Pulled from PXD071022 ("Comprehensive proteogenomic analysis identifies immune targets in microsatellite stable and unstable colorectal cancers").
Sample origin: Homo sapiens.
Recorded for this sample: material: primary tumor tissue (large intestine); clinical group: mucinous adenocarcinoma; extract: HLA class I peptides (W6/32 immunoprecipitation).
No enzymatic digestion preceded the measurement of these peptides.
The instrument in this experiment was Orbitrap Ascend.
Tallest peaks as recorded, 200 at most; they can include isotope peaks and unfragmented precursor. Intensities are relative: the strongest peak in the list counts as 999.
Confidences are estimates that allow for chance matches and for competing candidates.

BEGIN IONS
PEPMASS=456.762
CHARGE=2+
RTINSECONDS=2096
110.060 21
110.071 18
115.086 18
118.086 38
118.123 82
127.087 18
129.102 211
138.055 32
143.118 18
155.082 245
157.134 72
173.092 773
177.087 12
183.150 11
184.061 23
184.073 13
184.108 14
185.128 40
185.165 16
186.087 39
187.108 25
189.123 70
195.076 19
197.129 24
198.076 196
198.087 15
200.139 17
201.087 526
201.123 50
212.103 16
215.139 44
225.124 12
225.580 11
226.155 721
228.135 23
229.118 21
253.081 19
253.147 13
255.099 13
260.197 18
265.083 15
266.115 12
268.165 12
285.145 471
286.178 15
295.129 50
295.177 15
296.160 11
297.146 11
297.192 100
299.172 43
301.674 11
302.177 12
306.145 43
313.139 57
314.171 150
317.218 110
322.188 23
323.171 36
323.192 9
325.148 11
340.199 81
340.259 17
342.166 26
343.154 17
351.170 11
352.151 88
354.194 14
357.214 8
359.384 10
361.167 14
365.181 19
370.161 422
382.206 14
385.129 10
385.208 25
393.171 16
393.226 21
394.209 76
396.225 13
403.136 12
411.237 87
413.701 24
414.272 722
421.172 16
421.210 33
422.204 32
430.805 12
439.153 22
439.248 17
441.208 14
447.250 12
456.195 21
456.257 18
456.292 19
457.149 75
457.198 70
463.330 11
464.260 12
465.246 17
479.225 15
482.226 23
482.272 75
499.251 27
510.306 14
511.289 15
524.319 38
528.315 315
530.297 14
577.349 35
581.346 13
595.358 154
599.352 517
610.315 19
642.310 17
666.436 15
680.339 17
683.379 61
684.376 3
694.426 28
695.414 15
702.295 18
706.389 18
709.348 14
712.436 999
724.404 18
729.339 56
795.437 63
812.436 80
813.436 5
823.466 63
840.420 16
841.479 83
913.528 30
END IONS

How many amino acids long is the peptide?
It contains 9 residues.

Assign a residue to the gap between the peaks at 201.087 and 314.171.
Subtraction gives 113.084, which matches the residue mass of leucine or isoleucine (L/I) (113.084).

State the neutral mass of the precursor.
It is 911.509 Da, since (m/z − 1.00728) × 2 gives that value.

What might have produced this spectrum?
* AELANPKAV: high

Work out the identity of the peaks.
118.086	y1
157.134	internal LA-CO
173.092	a2
184.108	internal NP-CO
185.128	internal LA
186.087	internal AN
189.123	y2
200.139	internal KA
201.087	b2
212.103	internal NP
226.155	internal PK
286.178	a3
296.160	b3-H2O
297.192	internal PKA
299.172	internal LAN
314.171	b3
317.218	y3
340.199	internal NPK
354.194	b7-NH3++
357.214	a4
385.208	b4
396.225	internal LANP
411.237	internal ANPK
414.272	y4
482.226	b5-NH3
499.251	b5
511.289	y5-NH3
528.315	y5
599.352	y6
695.414	y7-NH3
706.389	b7-H2O
712.436	y7
724.404	b7
795.437	b8
823.466	y8-H2O
841.479	y8

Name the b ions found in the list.
b2, b3, b4, b5, b7 and b8.

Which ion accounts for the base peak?
At m/z 712.436: y7, corresponding to the last 7 residues (LANPKAV), charge 1+.